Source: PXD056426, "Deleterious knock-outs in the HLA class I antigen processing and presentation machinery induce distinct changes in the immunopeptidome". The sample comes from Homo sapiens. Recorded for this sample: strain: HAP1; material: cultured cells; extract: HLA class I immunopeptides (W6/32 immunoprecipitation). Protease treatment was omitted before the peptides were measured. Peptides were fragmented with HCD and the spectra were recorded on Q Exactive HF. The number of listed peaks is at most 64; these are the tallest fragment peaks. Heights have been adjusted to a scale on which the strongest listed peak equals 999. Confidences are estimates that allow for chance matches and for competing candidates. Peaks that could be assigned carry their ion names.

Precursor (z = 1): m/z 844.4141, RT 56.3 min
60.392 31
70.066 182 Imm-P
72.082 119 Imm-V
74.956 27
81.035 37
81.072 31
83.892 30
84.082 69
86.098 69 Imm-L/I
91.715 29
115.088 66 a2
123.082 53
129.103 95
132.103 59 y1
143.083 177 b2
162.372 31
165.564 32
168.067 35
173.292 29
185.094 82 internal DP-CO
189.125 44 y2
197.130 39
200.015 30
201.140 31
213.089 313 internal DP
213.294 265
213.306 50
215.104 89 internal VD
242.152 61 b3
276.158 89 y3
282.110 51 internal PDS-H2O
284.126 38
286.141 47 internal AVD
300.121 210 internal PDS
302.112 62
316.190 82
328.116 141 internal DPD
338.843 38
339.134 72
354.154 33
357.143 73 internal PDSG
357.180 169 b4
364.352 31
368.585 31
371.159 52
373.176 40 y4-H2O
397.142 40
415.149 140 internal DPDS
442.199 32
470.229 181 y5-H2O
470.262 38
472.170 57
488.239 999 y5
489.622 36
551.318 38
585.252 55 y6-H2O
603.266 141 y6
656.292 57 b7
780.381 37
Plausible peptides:
  AAVDPDSGL (confident, 99%)
Formula: C35H57N9O15
Calculated mass: 843.3974 Da
Protein match: Poly [ADP-ribose] polymerase 1 (PARP1, P09874)
Location: 531-539
Organism: Homo sapiens